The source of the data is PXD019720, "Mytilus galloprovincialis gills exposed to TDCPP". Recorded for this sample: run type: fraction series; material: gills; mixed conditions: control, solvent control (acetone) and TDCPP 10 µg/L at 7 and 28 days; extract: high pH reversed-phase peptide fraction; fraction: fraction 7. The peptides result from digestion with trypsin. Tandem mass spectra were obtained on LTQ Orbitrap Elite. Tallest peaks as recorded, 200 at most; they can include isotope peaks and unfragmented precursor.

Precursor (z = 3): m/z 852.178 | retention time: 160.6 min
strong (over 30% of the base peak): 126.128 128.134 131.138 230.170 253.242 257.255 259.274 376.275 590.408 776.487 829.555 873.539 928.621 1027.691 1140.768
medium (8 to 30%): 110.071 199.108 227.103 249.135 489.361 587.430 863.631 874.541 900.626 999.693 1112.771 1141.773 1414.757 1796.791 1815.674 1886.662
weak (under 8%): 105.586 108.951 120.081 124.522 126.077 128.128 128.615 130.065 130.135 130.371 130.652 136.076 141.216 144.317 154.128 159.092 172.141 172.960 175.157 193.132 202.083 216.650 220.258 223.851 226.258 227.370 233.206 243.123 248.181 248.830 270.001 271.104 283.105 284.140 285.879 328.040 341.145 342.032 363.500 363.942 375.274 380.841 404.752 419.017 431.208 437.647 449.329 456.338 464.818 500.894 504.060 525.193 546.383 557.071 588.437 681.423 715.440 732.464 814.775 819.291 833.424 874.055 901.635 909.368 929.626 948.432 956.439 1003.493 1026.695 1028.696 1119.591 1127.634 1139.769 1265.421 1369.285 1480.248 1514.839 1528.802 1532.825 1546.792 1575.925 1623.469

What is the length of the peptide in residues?
The peptide is 16 residues long.

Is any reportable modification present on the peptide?
Yes - a TMT 6/10/11-plex tag on the N-terminus, a TMT 6/10/11-plex tag on K1 and a TMT 6/10/11-plex tag on K16.

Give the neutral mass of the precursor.
Multiplying (m/z − 1.00728) by 3 gives a neutral mass of 2553.512 Da.

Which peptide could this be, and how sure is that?
[+229.1629]-K[+229.1629]LEVVLPENSNPWTIK[+229.1629] [high]

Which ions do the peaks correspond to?
126.128: reporter, 128.128: reporter, 128.134: reporter, 130.135: reporter, 131.138: reporter, 159.092: immonium W, 199.108: int(PE-28), 202.083: int(NS), 227.103: int(PE), 230.170: cleaved tag, 284.140: int(PW), 341.145: int(PEN), 376.275: y1, 464.818: b4^2+, 489.361: y2, 587.430: b1, 588.437: b1 13C, 590.408: y3, 776.487: y4, 829.555: b3, 873.539: y5, 874.541: y5 13C, 900.626: a4, 901.635: a4 13C, 928.621: b4, 929.626: b4 13C, 999.693: a5, 1027.691: b5, 1028.696: b5 13C, 1140.768: b6, 1141.773: b6 13C, 1414.757: y10

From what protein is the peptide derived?
Ubiquitin-related modifier 1 homolog (MGAL_10B013838, A0A8B6HS28), residues 22 to 37.